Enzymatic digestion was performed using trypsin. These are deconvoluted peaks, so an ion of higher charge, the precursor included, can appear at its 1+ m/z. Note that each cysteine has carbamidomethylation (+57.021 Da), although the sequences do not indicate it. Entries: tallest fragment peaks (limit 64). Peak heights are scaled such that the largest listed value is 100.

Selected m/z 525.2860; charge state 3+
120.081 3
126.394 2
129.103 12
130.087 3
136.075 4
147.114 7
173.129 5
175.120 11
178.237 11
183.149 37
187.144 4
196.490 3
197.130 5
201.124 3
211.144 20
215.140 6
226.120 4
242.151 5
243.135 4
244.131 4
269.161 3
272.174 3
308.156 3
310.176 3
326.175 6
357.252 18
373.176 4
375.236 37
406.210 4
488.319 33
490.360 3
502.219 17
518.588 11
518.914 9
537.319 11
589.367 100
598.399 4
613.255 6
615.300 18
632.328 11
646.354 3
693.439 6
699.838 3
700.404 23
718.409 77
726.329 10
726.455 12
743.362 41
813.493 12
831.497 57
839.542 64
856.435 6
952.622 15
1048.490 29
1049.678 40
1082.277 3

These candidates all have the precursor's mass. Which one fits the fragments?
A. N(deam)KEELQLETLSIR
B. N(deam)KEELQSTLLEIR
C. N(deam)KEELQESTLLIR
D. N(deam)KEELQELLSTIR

N(deam)KEELQLETLSIR, listed as A. Ion matches (b and y): 13 for A, 8 for B, 8 for C and 9 for D.

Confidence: confident, 98%
Explained peaks: 173.129 (LS-CO internal); 175.120 (y(1)+); 187.144 (TL-CO internal); 197.130 (TL-H2O internal); 201.124 (LS internal); 215.140 (TL internal); 226.120 (b(2)-H2O+); 242.151 (LQ internal); 243.135 (EL internal); 244.131 (b(2)+); 308.156 (b(5)++); 373.176 (b(3)+); 375.236 (y(3)+); 488.319 (y(4)+); 502.219 (b(4)+); 589.367 (y(5)+); 615.300 (b(5)+); 700.404 (y(6)-H2O+); 718.409 (y(6)+); 726.329 (b(6)-NH3+); 743.362 (b(6)+); 813.493 (y(7)-H2O+); 831.497 (y(7)+); 856.435 (b(7)+)